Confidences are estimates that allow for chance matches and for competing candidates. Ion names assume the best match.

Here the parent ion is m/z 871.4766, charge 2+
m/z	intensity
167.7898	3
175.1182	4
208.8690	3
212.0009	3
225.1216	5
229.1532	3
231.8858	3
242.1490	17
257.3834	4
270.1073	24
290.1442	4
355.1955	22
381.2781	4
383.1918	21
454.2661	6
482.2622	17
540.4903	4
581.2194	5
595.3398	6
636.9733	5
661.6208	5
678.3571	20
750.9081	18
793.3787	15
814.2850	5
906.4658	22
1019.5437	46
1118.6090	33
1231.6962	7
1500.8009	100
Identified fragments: 175.1182 -> y1, 290.1442 -> y2, 678.3571 -> y5, 793.3787 -> y6, 906.4658 -> y7, 1019.5437 -> y8, 1118.6090 -> y9, 1231.6962 -> y10, 1500.8009 -> y13, 750.9081 -> y13++, 242.1490 -> b2, 225.1216 -> b2-NH3, 270.1073 -> PGD internal, 383.1918 -> PGDI internal, 482.2622 -> PGDIV internal, 595.3398 -> PGDIVI internal
Suggested sequence: IQPGDIVIIDQFIDR
Assignment confidence: 0.99
Elemental formula: C79H128N20O24 | Cleavages seen: 9 of 14 | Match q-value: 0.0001 | Neutral mass: 1740.939 Da | Peptide ends: one end was not made by the enzyme | Residues the ladder does not order: I1-Q2, P3-D5, Q11-I13

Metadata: Species sampled: Homo sapiens. The sample: strain: HCT116; material: cells; treatment: doxorubicin and biotin; dose: doxorubicin 1 µM; biotin 50 µM; time: 24 h; medium: McCoy's 5A with dialyzed FBS; extract: streptavidin enrichment of biotinylated proteins. The protease used was trypsin. Instrument = Q Exactive. Charge deconvolution was applied to those fragments whose charge was readable.